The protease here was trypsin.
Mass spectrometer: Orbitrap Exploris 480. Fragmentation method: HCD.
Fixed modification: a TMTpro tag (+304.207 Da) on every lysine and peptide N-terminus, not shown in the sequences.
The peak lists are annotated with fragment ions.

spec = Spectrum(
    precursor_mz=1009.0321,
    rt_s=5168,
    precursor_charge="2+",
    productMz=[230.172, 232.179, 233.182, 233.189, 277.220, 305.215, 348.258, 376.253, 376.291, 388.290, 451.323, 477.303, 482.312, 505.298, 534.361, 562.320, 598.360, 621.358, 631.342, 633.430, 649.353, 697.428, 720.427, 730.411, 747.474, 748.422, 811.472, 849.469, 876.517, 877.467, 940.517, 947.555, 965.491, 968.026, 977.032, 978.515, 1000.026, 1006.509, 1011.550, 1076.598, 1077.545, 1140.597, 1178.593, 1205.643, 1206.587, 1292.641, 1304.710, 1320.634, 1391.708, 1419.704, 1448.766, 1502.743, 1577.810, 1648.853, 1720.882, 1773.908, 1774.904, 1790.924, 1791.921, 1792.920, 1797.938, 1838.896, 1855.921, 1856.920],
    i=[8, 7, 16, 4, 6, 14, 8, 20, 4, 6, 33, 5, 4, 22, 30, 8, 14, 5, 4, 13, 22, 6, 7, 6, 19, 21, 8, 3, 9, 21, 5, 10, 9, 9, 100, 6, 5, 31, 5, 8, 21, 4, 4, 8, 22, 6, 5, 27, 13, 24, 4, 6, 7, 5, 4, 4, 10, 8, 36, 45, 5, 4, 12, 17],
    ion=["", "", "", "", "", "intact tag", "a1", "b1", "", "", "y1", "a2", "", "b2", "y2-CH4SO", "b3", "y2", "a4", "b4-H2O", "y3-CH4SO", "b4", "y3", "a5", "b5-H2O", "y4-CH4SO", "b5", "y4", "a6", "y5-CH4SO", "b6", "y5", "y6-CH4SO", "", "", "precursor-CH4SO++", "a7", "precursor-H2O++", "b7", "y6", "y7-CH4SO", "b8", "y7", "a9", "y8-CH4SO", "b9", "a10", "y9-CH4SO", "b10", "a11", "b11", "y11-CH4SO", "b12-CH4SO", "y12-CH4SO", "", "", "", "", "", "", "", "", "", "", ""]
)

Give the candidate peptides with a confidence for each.
AEGSVEEAENVM[Oxidation]K
Posterior probability: 0.99

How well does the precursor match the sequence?
Error in ppm: +8.2 (calculated m/z 1009.0238).